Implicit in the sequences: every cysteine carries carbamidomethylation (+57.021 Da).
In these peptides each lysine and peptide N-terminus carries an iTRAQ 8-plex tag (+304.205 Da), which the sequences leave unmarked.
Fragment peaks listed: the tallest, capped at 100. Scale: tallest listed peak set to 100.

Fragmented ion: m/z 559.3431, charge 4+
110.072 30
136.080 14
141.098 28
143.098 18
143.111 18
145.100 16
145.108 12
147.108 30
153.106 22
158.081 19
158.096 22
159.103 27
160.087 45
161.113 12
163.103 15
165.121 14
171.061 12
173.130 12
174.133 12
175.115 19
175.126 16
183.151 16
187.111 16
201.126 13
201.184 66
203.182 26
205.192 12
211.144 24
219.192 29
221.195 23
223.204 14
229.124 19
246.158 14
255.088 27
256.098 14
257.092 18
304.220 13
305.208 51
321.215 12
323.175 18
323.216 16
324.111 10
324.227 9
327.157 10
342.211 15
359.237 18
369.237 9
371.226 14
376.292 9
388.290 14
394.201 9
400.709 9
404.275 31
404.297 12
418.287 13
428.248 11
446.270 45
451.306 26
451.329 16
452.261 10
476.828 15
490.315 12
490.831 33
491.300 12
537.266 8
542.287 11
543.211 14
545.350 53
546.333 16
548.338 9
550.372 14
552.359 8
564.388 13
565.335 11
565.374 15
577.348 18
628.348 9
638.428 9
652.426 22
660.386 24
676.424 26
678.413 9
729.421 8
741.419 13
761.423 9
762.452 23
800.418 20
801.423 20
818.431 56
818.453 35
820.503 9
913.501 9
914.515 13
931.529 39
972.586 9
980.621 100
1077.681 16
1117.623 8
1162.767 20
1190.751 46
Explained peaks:
y1 175.12
y2-17 229.12
y2 246.16
PLL internal 324.23
y3-17 342.21
y3 359.24
VSLA internal 371.23
a1 376.29
y8-18(2+) 400.71
b1 404.28
y4 446.27
b2 491.30
y5 545.35
b3 548.34
b7(2+) 652.43
y7 761.42
y8-18 800.42
y8-17 801.42
y8 818.43
y9-18 913.50
y9 931.53
b4 980.62
b5 1077.68
a6 1162.77
b6 1190.75
Ranked matches:
1. VSGKPLLIGTDVSLAR | near certain, 99%
Mods: only the fixed ones
Elemental formula: C86[13C]14H176N26[15N]2O28
Backbone bonds with an ion: 14 of 15
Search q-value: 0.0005
Protein: DDB1- and CUL4-associated factor 1 (Dcaf1, Q80TR8)
Taxon: Mus musculus
Measured neutral mass: 2233.343 Da
Residues the ladder does not order: T10-D11

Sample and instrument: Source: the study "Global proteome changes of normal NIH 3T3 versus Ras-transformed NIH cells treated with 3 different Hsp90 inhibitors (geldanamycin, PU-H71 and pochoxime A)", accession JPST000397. organism=Mus musculus. Conditions of this sample: material: cultured fibroblast cells; time: 24 h treatment; medium: DMEM with 10% fetal bovine serum; mixed in run: normal NIH-3T3 and Ras-transformed NIH-3T3 cells treated with vehicle (DMSO), geldanamycin, PU-H71 or pochoxime A. Digest: trypsin. Measurements were performed with TripleTOF 5600 as the instrument.